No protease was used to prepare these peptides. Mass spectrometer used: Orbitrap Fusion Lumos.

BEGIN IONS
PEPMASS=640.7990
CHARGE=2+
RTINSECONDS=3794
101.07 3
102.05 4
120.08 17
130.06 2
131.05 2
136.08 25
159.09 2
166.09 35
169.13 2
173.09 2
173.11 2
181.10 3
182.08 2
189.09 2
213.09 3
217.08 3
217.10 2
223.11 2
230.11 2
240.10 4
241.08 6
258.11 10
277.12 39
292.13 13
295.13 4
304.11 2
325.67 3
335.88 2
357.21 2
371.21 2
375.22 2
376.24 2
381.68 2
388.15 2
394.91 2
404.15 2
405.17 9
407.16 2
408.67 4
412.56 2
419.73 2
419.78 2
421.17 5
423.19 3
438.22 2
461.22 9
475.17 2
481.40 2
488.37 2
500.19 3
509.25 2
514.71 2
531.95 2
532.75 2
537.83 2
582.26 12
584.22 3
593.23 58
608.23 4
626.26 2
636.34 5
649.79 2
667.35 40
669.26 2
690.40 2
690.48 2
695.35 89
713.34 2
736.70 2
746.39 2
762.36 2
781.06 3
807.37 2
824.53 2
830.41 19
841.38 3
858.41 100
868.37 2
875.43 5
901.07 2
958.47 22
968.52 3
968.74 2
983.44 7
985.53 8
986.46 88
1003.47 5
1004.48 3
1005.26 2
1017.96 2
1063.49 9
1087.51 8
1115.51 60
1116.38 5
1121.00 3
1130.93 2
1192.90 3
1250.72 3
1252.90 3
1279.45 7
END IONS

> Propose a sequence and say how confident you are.
[Gln->pyro-Glu]-QEARNIYQEF
ID confidence: 99%

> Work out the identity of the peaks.
imm. Q = 101.07 | imm. E = 102.05 | imm. F = 120.08 | imm. Y = 136.08 | y1 = 166.09 | a2 = 213.09 | int QE-CO = 230.11 | int QE-H2O = 240.10 | b2 = 241.08 | int QE = 258.11 | y2-H2O = 277.12 | int YQ = 292.13 | y2 = 295.13 | y3-H2O = 405.17 | int YQE = 421.17 | y3 = 423.19 | b5 = 582.26 | a6 = 667.35 | b6 = 695.35 | a7 = 830.41 | b7-NH3 = 841.38 | b7 = 858.41 | a8 = 958.47 | b8 = 986.46 | a9 = 1087.51 | b9 = 1115.51

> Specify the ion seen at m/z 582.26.
m/z 582.26: b5, the first 5 residues (QEARN), charge 1+.

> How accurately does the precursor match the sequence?
The error is +0.1 ppm relative to the theoretical m/z of 640.7989.